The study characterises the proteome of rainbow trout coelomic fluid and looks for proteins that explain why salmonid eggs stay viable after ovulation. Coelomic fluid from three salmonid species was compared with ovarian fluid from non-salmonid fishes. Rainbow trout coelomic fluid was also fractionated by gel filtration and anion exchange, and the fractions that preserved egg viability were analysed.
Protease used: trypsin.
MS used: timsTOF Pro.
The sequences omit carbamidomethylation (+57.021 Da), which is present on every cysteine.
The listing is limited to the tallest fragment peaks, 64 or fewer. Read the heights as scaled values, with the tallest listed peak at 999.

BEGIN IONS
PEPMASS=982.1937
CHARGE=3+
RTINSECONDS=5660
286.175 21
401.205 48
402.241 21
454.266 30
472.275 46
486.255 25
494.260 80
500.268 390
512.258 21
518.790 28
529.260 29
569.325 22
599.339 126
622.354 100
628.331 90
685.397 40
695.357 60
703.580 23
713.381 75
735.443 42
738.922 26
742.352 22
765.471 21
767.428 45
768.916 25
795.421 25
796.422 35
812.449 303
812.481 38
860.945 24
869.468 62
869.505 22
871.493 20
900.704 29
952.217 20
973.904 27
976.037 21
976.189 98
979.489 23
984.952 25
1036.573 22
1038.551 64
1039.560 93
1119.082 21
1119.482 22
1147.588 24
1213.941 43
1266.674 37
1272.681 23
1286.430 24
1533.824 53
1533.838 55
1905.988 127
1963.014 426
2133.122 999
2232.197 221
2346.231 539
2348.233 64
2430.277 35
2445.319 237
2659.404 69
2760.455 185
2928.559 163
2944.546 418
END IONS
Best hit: AITDVVNVGIGGSDLGPLMVTEALKPYSK (confidence 0.99)
Mods: none | Monoisotopic mass: 2943.5627 Da | Error: -1.2 ppm | Explained intensity: 81% | Bonds covered: 17 of 28 | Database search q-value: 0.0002 | Measured neutral mass: 2943.559 Da | Residues whose order the peaks leave open: A1-I2, G12-L15, P17-L18, M19-V20, T21-A23, P26-K29
What each peak is:
b3	286.175
b4	401.205
a5	472.275
y4	494.260
b5	500.268
y9^2	518.790
b6	599.339
y5	622.354
b7	713.381
y6	735.443
y13^2	738.922
y14^2	767.428
b8-NH3	795.421
b8	812.449
b9	869.468
precursor-H2O^3	976.189
y9	1036.573
y20^2	1038.551
b11	1039.560
y11	1266.674
y25^2	1272.681
y14	1533.838
y18	1905.988
y19	1963.014
y21	2133.122
y22	2232.197
y23	2346.231
y24	2445.319
y26	2659.404
y27	2760.455
precursor	2944.546